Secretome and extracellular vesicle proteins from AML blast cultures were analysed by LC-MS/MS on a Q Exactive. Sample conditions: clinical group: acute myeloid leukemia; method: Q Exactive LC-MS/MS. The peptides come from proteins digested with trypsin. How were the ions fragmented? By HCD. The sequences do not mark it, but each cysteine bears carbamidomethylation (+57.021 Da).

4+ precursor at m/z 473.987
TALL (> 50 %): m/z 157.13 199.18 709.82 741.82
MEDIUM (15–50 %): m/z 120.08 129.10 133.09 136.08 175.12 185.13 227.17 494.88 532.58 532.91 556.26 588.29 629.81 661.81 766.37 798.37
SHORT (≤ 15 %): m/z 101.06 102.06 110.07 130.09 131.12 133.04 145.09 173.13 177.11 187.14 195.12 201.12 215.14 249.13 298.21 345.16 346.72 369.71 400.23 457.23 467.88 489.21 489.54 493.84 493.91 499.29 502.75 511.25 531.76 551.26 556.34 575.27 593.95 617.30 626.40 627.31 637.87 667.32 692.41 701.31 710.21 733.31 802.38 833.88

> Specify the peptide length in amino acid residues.
Its length is 15 residues.

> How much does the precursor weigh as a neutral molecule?
Mass (neutral) 1891.919 Da, computed as (m/z − 1.00728) × 4.

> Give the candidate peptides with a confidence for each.
ILALCM[+15.9949]GNHELYMRR - confident

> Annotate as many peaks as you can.
709.82	y11-64^2
741.82	y11^2
157.13	int(LA-28)
199.18	a2
588.29	y9^2
494.88	y11^3
661.81	y10^2
629.81	y10-64^2
136.08	immonium Y
175.12	y1
227.17	b2
532.91	y12^3 13C
556.26	y13^3
532.58	y12^3
798.37	y12^2
185.13	int(LA)
766.37	y12-64^2
133.04	immonium C(cam)
833.88	y13^2
110.07	immonium H
733.31	y11-17^2
502.75	y7^2
593.95	y14^3
369.71	y5^2
102.06	immonium E
298.21	b3
551.26	y8-17^2
345.16	int(ALC)

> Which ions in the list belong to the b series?
b2 and b3.

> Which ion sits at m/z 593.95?
The peak at m/z 593.95 is the ion y14^3, which here means the last 14 residues (LALCMGNHELYMRR), charge 3+.

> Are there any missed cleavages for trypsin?
The number of missed sites is 1: after R14.

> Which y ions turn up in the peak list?
y1, y5, y7, y9, y10, y11, y12, y13 and y14.